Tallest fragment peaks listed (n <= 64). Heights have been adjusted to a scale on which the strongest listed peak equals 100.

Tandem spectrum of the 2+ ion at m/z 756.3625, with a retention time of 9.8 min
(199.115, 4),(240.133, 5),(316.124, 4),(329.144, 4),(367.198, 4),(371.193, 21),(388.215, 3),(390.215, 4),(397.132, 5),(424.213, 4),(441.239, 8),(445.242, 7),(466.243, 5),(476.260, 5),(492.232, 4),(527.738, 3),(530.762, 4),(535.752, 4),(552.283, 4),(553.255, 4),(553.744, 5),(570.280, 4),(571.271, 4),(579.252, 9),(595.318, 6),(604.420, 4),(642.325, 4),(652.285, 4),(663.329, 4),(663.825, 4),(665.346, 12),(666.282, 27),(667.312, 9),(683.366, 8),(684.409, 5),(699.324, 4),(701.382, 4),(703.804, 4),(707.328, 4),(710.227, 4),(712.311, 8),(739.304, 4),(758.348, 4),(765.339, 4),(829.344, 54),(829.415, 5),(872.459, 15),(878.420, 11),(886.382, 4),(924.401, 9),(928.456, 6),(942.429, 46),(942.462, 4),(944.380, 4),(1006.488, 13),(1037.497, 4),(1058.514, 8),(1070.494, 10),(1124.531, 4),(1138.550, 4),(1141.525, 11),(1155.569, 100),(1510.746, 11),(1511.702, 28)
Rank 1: EGAIAQLYSEM[Oxidation]AGR - 0.99
Elemental formula: C63H102N18O23S
Error: +1.2 ppm
Intensity explained: 43%
Backbone bonds with an ion: 7 of 13
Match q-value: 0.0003
From protein: 60S ribosomal protein L18a (PBK173_000415800, A0A0Y9ZX11)
Residues: 109-122
Order taken from the database: E1-G2, A3-I4, E10-R14
Peak labels: 371.193 -> b4; 424.213 -> b5-H2O; 535.752 -> y9(2+); 552.283 -> b6-H2O; 553.255 -> b6-NH3; 570.280 -> b6; 571.271 -> y10(2+); 579.252 -> y5; 663.329 -> y12(2+); 663.825 -> y12(2+)+i; 666.282 -> y6; 683.366 -> b7; 829.344 -> y7; 829.415 -> b8-NH3; 942.429 -> y8; 1006.488 -> y9-CH4SO; 1070.494 -> y9; 1141.525 -> y10; 1511.702 -> precursor

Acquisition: Proteolytic enzyme: trypsin.